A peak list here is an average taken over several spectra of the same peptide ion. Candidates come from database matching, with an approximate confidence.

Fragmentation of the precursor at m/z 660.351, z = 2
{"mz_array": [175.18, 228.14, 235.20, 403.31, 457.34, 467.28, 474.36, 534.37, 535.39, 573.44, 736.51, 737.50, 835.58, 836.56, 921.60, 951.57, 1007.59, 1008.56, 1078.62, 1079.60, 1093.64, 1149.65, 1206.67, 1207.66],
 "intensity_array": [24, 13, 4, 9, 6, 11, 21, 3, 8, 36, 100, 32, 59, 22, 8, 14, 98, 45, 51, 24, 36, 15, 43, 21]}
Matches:
1. IGAAGDVYVADIR (confidence 0.99)
Calculated monoisotopic mass: 1318.6881 Da
Share of listed intensity explained: 87%
Stretches of unproven order: G5-D6, D11-I12
Peak identities: y1 175.18, y3 403.31, b6-H2O 467.28, y4 474.36, y5 573.44, y6 736.51, y6 13C 737.50, y7 835.58, y7 13C 836.56, y9 1007.59, y9 13C 1008.56, y10 1078.62, y10 13C 1079.60, y11 1149.65, y12 1206.67, y12 13C 1207.66

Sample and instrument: Source organism: Zea mays. Peptide fragmentation: HCD. Low-resolution MS/MS; allow 0.5 m/z on fragment masses.